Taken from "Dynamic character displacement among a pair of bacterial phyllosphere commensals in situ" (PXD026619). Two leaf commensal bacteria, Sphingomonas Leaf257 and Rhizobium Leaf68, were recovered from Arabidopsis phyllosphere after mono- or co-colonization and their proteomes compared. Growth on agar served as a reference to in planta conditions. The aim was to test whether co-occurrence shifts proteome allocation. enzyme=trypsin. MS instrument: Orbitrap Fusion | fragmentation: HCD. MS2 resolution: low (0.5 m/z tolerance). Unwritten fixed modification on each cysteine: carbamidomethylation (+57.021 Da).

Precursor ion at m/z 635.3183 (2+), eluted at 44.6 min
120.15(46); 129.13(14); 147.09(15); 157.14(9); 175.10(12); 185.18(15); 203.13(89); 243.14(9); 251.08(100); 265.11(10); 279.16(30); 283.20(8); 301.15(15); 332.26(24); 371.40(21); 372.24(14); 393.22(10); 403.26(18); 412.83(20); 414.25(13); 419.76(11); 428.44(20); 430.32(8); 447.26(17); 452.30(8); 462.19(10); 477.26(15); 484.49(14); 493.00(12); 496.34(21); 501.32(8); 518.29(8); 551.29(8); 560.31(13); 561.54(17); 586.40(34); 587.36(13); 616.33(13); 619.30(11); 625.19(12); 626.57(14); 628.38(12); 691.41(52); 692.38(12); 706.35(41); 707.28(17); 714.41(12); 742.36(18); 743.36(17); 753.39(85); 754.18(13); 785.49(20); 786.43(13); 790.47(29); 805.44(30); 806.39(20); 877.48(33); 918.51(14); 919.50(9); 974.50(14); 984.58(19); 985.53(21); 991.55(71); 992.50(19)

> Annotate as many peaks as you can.
y1 147.09; y3 332.26; y4 447.26; y5 560.31; y6 691.41; y7 790.47; y8 877.48; y9 991.55; y9(2+) 496.34; b2 279.16; b3 393.22; y1-H2O 129.13; y9-NH3 974.50; b4-H2O 462.19; b7-H2O 805.44; a2 251.08; a4 452.30; a5 551.29; p-H2O(2+) 626.57; y6 13C 692.38; y9 13C 992.50

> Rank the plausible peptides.
- FMNSVMLDGKK | secure, 99%

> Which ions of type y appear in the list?
y1, y3, y4, y5, y6, y7, y8 and y9.